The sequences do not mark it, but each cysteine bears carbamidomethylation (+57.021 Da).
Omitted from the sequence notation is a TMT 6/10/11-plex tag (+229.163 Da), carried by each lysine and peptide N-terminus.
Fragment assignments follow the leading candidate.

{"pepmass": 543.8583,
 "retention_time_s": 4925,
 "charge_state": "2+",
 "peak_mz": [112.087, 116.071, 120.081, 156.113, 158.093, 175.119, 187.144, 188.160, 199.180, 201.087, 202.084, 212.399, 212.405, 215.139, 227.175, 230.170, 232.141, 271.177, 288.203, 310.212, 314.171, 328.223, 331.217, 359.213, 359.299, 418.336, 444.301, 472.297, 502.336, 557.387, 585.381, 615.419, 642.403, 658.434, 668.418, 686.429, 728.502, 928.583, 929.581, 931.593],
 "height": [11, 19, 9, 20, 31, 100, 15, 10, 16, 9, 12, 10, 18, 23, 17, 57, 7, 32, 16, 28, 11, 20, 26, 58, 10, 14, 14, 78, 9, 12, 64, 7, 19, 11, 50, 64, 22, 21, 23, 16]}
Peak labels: 112.087 [R-NH3 immonium], 158.093 [y1-NH3], 175.119 [y1], 187.144 [int LT-CO], 199.180 [int LL-CO], 215.139 [int LT], 227.175 [int LL], 230.170 [whole tag], 271.177 [y2-NH3], 288.203 [y2], 310.212 [int LLT-H2O], 328.223 [int LLT], 331.217 [a1], 359.213 [b1], 444.301 [a2], 472.297 [b2], 502.336 [y4], 557.387 [a3], 585.381 [b3], 615.419 [y5], 658.434 [a4], 668.418 [b4-H2O], 686.429 [b4], 728.502 [y6]
Candidates, best first:
* ELLTIIR [80%]
* ELLTILR [20%]
These differ only by I and L, which have the same mass.

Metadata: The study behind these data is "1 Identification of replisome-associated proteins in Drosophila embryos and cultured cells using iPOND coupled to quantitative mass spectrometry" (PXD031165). Organism(s): Drosophila melanogaster. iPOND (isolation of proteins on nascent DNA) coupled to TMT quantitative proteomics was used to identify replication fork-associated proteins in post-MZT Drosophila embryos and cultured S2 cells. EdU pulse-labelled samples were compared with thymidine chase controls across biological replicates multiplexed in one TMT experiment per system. Protease used: trypsin. The technique used to fragment the peptides was HCD.